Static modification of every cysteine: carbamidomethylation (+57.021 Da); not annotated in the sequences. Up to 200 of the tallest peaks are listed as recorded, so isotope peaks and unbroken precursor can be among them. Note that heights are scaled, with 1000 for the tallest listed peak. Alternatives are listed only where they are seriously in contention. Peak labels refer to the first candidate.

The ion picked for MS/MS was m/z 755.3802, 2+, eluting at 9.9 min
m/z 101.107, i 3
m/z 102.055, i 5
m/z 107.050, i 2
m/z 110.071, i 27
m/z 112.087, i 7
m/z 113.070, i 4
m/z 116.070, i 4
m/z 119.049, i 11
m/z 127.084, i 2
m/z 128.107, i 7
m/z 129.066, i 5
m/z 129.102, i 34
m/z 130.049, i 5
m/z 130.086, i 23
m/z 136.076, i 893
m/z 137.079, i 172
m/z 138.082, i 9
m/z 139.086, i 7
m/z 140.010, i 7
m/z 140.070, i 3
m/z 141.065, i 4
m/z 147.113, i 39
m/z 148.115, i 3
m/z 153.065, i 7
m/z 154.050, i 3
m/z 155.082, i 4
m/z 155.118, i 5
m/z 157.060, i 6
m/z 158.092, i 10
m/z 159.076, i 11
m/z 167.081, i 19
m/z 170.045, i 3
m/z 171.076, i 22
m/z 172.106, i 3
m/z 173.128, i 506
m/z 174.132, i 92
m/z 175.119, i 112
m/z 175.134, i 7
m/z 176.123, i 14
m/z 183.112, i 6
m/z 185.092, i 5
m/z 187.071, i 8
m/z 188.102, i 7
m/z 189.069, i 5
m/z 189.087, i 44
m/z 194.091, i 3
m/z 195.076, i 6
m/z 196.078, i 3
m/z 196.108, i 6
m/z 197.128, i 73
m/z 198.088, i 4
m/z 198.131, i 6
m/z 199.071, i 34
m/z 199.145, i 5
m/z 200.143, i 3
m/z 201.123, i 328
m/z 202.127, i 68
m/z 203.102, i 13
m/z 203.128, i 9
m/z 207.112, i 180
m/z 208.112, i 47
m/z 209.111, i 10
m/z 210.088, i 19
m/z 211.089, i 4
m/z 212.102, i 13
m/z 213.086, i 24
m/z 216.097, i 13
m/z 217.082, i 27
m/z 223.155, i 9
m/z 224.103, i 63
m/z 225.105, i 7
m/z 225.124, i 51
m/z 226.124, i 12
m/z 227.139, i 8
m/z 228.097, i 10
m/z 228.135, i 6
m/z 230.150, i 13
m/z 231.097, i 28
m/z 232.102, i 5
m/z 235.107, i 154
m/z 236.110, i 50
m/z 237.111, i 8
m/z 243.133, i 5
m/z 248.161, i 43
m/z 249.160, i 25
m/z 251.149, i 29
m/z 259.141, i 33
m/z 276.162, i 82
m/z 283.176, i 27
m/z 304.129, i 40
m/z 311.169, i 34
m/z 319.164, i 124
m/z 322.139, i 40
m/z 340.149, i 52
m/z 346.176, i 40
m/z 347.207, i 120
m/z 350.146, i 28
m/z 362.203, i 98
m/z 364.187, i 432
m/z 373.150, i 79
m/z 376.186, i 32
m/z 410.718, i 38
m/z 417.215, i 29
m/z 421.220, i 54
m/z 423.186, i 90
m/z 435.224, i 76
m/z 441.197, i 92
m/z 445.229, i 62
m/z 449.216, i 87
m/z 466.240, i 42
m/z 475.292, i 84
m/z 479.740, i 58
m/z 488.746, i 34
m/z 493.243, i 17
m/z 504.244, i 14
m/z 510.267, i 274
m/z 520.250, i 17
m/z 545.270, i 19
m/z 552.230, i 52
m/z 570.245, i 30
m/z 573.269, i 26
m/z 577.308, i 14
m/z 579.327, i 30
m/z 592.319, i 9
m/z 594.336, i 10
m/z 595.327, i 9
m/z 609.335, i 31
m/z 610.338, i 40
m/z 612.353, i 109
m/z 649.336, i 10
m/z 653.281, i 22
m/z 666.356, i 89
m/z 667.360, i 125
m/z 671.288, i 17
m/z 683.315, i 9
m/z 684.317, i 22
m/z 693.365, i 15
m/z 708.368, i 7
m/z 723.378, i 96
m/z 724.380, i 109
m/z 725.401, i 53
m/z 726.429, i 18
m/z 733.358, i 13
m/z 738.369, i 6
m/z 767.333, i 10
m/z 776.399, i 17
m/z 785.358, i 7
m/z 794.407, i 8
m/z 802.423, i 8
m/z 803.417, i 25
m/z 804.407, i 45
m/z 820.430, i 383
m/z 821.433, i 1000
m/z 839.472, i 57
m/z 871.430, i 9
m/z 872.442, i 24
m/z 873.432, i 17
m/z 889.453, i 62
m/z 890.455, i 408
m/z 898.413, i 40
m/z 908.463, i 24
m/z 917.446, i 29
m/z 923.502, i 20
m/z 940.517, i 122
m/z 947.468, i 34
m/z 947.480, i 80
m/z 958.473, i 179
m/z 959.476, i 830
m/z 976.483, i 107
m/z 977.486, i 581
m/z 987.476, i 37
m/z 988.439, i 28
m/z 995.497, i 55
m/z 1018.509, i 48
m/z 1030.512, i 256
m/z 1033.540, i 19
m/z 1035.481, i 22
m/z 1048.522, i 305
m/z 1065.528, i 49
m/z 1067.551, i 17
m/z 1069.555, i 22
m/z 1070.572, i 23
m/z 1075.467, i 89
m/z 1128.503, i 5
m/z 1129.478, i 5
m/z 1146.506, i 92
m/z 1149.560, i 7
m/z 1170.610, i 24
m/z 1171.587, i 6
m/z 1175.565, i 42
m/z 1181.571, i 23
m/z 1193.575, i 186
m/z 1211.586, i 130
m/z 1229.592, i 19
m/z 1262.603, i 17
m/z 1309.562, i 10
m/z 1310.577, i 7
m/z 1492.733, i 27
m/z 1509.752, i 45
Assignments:
imm K: 101.107
imm E: 102.055
imm H: 110.071
y(1)-H2O: 129.102
y(1)-NH3: 130.086
y(1): 147.113
y(1)+i: 148.115
a(2): 197.128
a(2)+i: 198.131
b(2)-H2O: 207.112
b(2): 225.124
y(2)-H2O: 230.150
y(2): 248.161
b(3)-H2O: 322.139
b(3): 340.149
y(3): 362.203
b(4)-H2O: 423.186
b(4): 441.197
y(4): 475.292
b(5)-H2O: 552.230
b(5): 570.245
y(5)-H2O: 594.336
y(5)-NH3: 595.327
y(5): 612.353
b(6)-H2O: 653.281
b(6): 671.288
y(7): 839.472
b(8): 898.413
y(8)-NH3: 923.502
y(8): 940.517
b(9): 1035.481
y(9): 1069.555
y(10): 1170.610
b(11): 1262.603
prec: 1509.752
Likeliest peptide: (-17.03)-QLDTETNLHLNTK 0.90
PTMs: cyclisation to pyroglutamate on the N-terminus
Elemental formula: C64H104N18O24
Mass error: -0.8 ppm
Backbone bonds with an ion: 10 of 12
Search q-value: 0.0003
Residues whose order the peaks leave open: Q1-L2, N7-L8

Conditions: Enzymatic digestion was performed using trypsin. Instrument = Orbitrap Fusion Lumos.